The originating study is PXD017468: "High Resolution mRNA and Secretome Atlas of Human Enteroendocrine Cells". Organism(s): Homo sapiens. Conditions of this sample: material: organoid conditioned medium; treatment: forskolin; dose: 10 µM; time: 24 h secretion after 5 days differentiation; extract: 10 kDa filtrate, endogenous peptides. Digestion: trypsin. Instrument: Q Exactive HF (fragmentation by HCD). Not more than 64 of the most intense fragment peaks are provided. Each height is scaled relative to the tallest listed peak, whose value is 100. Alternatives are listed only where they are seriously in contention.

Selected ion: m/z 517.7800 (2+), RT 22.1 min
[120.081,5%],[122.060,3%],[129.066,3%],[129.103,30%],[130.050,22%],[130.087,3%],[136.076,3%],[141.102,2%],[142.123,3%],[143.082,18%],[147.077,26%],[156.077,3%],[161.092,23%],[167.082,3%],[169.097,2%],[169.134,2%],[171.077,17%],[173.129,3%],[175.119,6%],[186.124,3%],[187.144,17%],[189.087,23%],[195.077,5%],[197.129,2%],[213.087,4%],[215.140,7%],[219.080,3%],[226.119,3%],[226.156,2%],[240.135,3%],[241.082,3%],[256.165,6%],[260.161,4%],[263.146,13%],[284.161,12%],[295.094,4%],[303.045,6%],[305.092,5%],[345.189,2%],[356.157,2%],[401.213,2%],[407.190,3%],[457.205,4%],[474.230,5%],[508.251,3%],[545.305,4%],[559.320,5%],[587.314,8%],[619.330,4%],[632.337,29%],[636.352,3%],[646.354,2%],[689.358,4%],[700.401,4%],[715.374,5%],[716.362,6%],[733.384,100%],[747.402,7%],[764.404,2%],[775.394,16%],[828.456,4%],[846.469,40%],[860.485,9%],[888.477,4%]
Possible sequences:
- STITSREIQ (very strong, 99%)
Elemental formula: C42H75N13O17
Termini: one end was not made by the enzyme
Stretches of unproven order: S1-T2
Fragment annotation: 147.077 y1+, 260.161 y2+, 545.305 y4+, 632.337 y5+, 733.384 y6+, 846.469 y7+, 189.087 b2+, 646.354 b6+, 775.394 b7+, 888.477 b8+, 129.066 y1-H2O+, 130.050 y1-NH3+, 715.374 y6-H2O+, 716.362 y6-NH3+, 828.456 y7-H2O+, 171.077 b2-H2O+, 284.161 b3-H2O+, 161.092 a2+, 747.402 a7+, 860.485 a8+, 187.144 internal TI-CO, 197.129 internal TI-H2O, 215.140 internal TI, 345.189 internal TSR, 474.230 internal TSRE